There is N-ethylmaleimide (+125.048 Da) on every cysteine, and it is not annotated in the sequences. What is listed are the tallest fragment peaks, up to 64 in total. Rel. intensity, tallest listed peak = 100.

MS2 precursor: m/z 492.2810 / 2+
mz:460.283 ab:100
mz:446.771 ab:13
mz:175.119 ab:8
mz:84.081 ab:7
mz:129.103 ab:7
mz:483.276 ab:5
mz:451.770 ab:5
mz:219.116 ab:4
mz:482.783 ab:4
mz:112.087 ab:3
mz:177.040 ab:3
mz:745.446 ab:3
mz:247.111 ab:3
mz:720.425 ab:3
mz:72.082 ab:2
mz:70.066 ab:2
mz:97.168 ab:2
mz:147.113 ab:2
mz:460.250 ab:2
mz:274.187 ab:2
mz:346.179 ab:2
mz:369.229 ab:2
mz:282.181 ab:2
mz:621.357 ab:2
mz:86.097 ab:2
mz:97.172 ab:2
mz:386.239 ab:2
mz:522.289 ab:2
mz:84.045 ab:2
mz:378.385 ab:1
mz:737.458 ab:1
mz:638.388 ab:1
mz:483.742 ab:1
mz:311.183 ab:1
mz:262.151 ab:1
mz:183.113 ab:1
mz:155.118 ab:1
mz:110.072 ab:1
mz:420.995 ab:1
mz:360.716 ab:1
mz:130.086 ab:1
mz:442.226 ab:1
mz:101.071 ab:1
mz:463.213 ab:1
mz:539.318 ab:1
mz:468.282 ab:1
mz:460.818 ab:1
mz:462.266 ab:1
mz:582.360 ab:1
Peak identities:
175.119: y1 +R
468.282: y3 +HR
539.318: y4 +A
638.388: y5 +V
737.458: y6 +V
369.229: y6++
247.111: b2 +M(+15.99)V
346.179: b3 +V
522.289: y4-NH3
621.357: y5-NH3
311.183: y5-NH3++
720.425: y6-NH3
360.716: y6-NH3++
183.113: b2-CH4SO
282.181: b3-CH4SO
745.446: b7-CH4SO
219.116: a2
460.283: precursor-CH4SO++
483.276: precursor-H2O++
72.082: immonium V
110.072: immonium H
112.087: immonium R-NH3
Matches:
1. M(+15.99)VVVAHRR | almost certain
Modified residues: oxidation on M1
Formula: C41H74N16O10S
Backbone bonds with an ion: 5 of 7
Measured neutral mass: 982.547 Da
Residues whose order the peaks leave open: M1-V2, H6-R7

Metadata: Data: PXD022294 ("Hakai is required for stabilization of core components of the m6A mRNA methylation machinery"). Biological source: Drosophila melanogaster. The sample: strain: S2R+; material: cells; genotype: control knockdown (lacZ dsRNA). The protease used was trypsin. How were the spectra acquired? On Q Exactive Plus, using HCD.